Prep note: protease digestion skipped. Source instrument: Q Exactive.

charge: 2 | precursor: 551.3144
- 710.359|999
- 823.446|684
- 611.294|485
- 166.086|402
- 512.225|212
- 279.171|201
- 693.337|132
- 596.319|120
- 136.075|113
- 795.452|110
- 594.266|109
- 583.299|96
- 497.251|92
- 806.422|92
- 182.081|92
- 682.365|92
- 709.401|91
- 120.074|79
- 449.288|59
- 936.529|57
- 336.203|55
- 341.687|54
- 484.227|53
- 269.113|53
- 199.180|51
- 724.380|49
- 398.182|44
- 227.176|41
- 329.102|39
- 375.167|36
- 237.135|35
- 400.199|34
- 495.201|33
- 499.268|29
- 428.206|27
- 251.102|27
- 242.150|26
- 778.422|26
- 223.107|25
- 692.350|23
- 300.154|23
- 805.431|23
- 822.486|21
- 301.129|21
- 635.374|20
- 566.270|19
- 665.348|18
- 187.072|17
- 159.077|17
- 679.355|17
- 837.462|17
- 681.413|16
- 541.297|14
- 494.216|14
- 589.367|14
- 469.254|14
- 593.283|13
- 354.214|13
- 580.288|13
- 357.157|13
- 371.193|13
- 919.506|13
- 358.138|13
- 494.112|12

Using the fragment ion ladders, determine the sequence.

A neutral mass of 1100.614 Da follows from the precursor at m/z 551.3144 with charge 2+.

The b ions, taken from the N-terminus, build up from a proton (1.007):
b ion 375.167: +374.160 = residues left unassigned
b ion 512.225: +137.058 = H
b ion 611.294: +99.069 = V
b ion 710.359: +99.065 = V
b ion 823.446: +113.087 = L/I
b ion 936.529: +113.083 = L/I
What is left from the last b ion to MH+ less water: 147.08 = F

These steps get as far as [gap 374.160]HVVLLF, leaving the gaps open. Any L could be I.

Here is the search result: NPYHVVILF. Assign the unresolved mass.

The gap of 374.160 is NPY, calculated 374.159.
The whole peptide comes to 1100.602 Da, against 1100.614 measured.

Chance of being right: 99%
Peak labels: 710.359: b6; 823.446: b7; 611.294: b5; 166.086: y1; 512.225: b4; 279.171: y2; 693.337: b6-17; 596.319: internal-PYHVV; 136.075: Y immonium; 795.452: a7; 594.266: b5-17; 583.299: a5; 497.251: internal-PYHV; 806.422: b7-17; 682.365: a6; 709.401: internal-PYHVVI; 449.288: internal-HVVI; 936.529: b8; 336.203: internal-HVV; 484.227: a4; 199.180: internal-IL-28; 398.182: internal-PYH; 227.176: internal-IL; 375.167: b3; 237.135: internal-HV; 400.199: internal-YHV; 495.201: b4-17; 499.268: internal-YHVV; 692.350: b6-18; 805.431: b7-18; 301.129: internal-YH; 494.216: b4-18; 593.283: b5-18; 357.157: b3-18; 919.506: b8-17; 358.138: b3-17